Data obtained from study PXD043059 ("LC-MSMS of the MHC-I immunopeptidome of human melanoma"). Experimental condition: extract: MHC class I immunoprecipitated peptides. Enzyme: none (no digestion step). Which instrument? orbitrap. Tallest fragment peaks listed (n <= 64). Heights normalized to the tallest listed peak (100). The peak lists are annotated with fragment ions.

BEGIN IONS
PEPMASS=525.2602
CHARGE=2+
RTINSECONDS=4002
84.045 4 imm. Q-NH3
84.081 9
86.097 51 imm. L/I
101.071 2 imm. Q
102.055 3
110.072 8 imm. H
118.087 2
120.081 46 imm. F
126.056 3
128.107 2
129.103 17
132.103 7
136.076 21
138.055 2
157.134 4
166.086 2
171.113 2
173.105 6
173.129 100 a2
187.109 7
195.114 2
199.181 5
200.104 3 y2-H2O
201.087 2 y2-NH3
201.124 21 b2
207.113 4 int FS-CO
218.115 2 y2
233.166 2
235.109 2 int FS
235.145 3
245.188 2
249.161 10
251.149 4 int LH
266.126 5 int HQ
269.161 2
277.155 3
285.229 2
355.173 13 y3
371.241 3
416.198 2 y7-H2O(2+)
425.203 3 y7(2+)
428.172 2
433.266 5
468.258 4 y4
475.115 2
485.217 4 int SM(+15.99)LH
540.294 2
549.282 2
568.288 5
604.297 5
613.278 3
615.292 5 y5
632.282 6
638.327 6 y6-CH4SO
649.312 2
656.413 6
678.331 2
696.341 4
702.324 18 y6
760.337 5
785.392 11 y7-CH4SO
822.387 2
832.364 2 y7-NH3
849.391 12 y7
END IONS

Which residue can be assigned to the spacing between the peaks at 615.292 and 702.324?
Gap of 87.032 observed, consistent with residue mass 87.032 for serine (S).

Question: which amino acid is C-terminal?
A, alanine.

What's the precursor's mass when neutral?
Result 1048.506 Da; calc: (m/z − 1.00728) × 2.

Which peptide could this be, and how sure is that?
  SLFSM(+15.99)LHQA: 99%

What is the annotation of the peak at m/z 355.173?
m/z 355.173 is due to y3, that is, the last 3 residues (HQA), charge 1+.

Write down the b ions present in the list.
b2.